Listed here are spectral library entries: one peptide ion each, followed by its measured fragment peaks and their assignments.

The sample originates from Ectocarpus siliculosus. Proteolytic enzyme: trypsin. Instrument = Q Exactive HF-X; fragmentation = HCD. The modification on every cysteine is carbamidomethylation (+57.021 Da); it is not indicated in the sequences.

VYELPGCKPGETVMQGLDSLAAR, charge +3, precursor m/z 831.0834
173.128 25
175.120 12 y1
185.165 7
200.140 6
201.124 35
202.106 6
214.922 8
214.948 10
215.140 9
229.119 31
233.129 10
235.144 64 a2
243.135 7
263.139 72 b2
289.133 7
293.113 19
300.156 53
315.111 21 internal-PGC
392.182 69 b3
399.226 18
406.197 10 internal-YEL
443.208 31 internal-PGCK
505.265 7 b4
517.311 18 y5
560.822 9
561.326 9
632.340 14 y6
644.381 9
685.239 12
691.690 7
710.897 6
711.410 14
711.897 9
726.322 6
745.407 8
756.110 6
757.475 16
767.407 7
774.912 8
775.418 9
775.926 10
789.371 6
802.444 46 y8
804.418 8
812.941 6
822.391 6
826.469 7
827.378 9
828.396 7
832.951 17
833.442 20
870.558 25
886.453 6
903.941 38
906.482 15
908.446 8 y17-NH3 2+
913.464 11 y9-NH3
918.413 10
926.428 13
930.501 19 y9
932.482 9
945.457 7 y18 2+
966.554 10
969.624 19
975.073 38
980.504 7
985.482 16 y19-NH3 2+
988.505 7
993.993 100 y19 2+
1036.519 8
1037.031 15
1040.086 10
1042.508 8
1048.613 49
1050.533 17 y20 2+
1057.480 12
1061.542 30 y10
1063.535 8
1097.696 18
1098.144 21
1115.048 9 y21 2+
1115.557 18 y21 2+ 13C
1118.599 7
1125.134 7
1127.575 6
1133.678 21
1134.165 22
1160.606 8 y11
1186.538 6
1247.616 7
1249.625 6
1252.056 6
1261.619 8
1284.681 19
1285.658 10
1330.560 7
1348.565 8
1397.737 10
1461.657 7
1544.774 46 y15
Assignment confidence: high